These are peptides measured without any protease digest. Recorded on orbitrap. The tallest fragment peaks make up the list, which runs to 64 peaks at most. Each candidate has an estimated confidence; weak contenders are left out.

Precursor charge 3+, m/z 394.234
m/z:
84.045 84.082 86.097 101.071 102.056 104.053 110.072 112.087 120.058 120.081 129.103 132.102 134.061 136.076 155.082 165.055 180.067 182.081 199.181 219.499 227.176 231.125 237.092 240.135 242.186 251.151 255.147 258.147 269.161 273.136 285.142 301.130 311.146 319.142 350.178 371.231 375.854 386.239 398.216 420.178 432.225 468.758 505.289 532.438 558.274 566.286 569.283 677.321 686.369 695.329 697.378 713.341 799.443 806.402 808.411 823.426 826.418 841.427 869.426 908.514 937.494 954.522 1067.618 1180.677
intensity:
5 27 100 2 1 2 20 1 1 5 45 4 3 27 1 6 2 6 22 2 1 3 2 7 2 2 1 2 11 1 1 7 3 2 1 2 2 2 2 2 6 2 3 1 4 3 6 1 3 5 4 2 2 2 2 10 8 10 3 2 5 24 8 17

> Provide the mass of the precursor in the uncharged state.
Multiplying (m/z − 1.00728) by 3 gives a neutral mass of 1179.680 Da.

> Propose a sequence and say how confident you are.
LIKEKHYHL (high)

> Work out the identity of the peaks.
132.102 y1, 269.161 y2, 432.225 y3, 569.283 y4, 285.142 y4^2, 697.378 y5, 826.418 y6, 954.522 y7, 227.176 b2, 251.151 y2-18, 808.411 y6-18, 937.494 y7-17, 468.758 y7-18^2, 199.181 a2, 240.135 KE-18 internal, 242.186 IK internal, 258.147 KE internal, 273.136 HY-28 internal, 301.130 HY internal, 371.231 IKE internal, 386.239 KEK internal, 566.286 KHYH internal, 84.045 immonium E-18, 84.082 immonium K-17, 86.097 immonium L/I, 102.056 immonium E, 110.072 immonium H, 136.076 immonium Y

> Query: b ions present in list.
b2.

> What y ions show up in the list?
y1, y2, y3, y4, y5, y6 and y7.